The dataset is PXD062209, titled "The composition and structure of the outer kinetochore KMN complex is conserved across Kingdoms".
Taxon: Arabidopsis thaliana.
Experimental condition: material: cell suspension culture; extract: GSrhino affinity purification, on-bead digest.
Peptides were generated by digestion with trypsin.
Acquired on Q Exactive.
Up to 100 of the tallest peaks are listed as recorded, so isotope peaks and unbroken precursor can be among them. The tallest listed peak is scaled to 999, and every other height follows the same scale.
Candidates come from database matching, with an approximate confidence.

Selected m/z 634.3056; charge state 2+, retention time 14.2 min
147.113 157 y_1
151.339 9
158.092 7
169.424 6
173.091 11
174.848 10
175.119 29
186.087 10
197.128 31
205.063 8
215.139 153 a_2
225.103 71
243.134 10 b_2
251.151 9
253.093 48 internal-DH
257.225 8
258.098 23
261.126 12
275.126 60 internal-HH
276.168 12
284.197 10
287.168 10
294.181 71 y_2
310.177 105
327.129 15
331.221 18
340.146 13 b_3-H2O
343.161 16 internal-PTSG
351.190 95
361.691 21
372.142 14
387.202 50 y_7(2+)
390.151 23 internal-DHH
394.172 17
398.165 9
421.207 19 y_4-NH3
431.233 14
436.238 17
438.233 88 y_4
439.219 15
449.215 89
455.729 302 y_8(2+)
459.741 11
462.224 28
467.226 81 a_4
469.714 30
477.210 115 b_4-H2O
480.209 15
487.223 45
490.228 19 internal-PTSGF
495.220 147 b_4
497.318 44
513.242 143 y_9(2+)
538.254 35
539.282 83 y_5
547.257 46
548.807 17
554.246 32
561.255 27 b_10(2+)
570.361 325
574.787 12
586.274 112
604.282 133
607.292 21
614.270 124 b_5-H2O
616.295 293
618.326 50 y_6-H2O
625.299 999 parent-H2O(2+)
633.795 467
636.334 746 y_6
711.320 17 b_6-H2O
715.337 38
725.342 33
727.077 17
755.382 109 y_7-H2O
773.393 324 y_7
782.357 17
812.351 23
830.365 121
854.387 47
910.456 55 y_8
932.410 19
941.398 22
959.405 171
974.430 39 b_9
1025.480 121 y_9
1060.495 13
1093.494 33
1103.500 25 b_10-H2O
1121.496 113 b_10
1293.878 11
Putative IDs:
- EIDHHPTSGFK (confidence 99%)
Chemical formula: C56H82N16O18; Precursor mass error: -2.1 ppm; Share of listed intensity explained: 60%; Order taken from the database: E1-I2, S8-G9
Looks chimeric with: QRSDLDDEYK, 2+, precursor 634.79. Ions: y_2 310.18, y_3 439.22, b_4 487.22, y_4 554.25, b_6 715.34, y_6 782.36, b_7 830.37, b_8 959.41